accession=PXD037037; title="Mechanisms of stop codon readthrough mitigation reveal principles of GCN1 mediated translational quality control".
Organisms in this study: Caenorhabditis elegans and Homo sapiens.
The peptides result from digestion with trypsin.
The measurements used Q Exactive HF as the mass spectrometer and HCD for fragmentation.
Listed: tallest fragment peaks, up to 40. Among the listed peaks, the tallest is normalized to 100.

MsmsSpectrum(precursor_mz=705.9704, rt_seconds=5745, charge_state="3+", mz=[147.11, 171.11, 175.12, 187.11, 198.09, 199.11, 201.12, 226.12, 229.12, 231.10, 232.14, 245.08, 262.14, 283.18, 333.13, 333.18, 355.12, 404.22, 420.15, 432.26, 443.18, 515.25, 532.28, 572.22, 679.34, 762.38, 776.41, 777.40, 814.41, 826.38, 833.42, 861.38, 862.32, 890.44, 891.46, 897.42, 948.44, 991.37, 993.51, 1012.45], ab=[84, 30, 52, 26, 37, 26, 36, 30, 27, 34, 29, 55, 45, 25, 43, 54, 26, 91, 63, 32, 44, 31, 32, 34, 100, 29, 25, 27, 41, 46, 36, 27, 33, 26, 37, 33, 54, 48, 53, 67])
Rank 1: M(ox)GQSPTEDELDAM(ox)FQAADK
Confidence: almost certain, 99%
Calculated mass: 2114.8773 Da; Error: +5.7 ppm; Share of listed intensity explained: 68%; Bond coverage: 13 of 18; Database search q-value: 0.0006; Measured neutral mass: 2114.889 Da; Stretches of unproven order: M1-Q3, P5-D8
Assigned peaks:
ion	m/z
y1	147.11
PT-CO internal	171.11
PT internal	199.11
LD-CO internal	201.12
LD internal	229.12
TE internal	231.10
ED internal	245.08
y2	262.14
b3	333.13
y3	333.18
y4	404.22
b4	420.15
PTED internal	443.18
y5-NH3	515.25
y5	532.28
y6	679.34
y7-CH4SO	762.38
y7	826.38
y8-CH4SO	833.42
b8	862.32
y8	897.42
y9-CH4SO	948.44
b9	991.37
y9	1012.45